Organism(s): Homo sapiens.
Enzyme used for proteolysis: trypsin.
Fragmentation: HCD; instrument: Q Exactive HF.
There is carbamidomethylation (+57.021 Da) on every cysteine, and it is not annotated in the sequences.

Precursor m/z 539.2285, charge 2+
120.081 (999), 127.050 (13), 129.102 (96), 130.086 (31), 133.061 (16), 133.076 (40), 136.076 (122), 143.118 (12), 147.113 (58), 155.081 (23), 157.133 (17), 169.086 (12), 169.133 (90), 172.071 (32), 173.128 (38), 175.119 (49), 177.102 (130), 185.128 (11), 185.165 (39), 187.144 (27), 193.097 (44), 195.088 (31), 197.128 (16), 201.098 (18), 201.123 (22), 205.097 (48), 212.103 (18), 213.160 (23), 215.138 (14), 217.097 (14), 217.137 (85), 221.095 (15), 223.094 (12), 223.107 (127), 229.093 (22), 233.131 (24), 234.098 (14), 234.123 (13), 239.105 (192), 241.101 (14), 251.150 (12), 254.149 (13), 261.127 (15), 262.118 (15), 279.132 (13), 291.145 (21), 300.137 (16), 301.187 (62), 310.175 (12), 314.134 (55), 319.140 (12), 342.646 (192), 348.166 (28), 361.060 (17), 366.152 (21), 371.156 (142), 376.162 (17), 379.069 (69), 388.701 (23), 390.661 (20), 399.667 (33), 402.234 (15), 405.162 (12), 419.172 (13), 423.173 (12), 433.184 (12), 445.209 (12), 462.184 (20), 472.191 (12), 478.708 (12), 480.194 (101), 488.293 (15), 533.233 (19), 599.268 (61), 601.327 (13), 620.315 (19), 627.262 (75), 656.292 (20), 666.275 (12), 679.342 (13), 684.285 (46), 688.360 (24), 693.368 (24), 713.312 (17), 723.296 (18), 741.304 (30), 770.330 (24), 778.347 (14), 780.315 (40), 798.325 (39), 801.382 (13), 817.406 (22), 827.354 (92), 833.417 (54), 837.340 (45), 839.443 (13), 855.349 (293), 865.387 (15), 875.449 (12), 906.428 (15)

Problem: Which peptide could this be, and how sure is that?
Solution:
  HGGGGGGFGGGGFG | 99%

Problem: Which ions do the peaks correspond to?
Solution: {"imm. F": 120.081, "internal GGG": 172.071, "b2": 195.088, "y2-H2O": 205.097, "y2": 223.107, "internal GGGG": 229.093, "b3-H2O": 234.098, "y3-H2O": 262.118, "b8++": 314.134, "y4-H2O": 319.140, "b9++": 342.646, "b5": 366.152, "b10++": 371.156, "b11-H2O++": 390.661, "b11++": 399.667, "b6-H2O": 405.162, "b12-H2O++": 419.172, "b6": 423.173, "b7-H2O": 462.184, "b7": 480.194, "a8": 599.268, "b8": 627.262, "a9": 656.292, "b9-H2O": 666.275, "b9": 684.285, "a10": 713.312, "b10-H2O": 723.296, "b10": 741.304, "a11": 770.330, "b11-H2O": 780.315, "b11": 798.325, "a12": 827.354, "b12-H2O": 837.340, "b12": 855.349}